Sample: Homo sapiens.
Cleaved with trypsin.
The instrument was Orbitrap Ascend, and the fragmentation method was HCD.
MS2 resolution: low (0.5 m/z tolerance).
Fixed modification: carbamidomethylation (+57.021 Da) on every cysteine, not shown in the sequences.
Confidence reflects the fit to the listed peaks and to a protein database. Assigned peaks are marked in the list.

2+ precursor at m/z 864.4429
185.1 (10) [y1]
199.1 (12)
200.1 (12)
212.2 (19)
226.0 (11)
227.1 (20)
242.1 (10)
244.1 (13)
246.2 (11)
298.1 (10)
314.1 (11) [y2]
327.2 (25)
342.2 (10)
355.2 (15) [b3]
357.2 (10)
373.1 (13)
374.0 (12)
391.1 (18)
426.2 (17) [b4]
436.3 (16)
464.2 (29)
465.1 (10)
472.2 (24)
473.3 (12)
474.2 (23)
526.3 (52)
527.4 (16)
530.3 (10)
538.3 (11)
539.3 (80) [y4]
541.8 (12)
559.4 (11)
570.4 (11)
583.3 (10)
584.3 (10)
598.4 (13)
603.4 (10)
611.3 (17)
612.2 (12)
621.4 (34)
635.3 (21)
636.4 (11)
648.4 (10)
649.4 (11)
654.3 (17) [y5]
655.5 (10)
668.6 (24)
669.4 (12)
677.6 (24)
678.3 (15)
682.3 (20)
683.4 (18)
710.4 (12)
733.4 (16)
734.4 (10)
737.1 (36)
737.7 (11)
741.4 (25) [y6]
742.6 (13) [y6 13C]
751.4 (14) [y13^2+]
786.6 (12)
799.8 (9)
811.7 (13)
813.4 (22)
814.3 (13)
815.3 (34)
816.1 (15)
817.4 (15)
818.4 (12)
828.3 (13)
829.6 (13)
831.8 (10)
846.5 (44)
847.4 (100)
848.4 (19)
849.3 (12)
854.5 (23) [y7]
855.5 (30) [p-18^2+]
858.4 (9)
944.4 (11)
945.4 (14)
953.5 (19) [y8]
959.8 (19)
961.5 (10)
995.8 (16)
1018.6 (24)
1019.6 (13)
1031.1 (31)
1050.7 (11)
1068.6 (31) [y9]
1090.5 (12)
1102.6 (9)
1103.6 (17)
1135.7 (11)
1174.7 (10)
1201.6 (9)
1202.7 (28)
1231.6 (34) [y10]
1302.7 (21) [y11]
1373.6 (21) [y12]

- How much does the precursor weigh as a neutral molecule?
  Applying (m/z − 1.00728) × 2 yields 1726.871 Da.

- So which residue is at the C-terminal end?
  The residue is arginine (R).

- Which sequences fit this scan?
  LIQAAYDVLSDPQER(+10.01) (firm, 99%)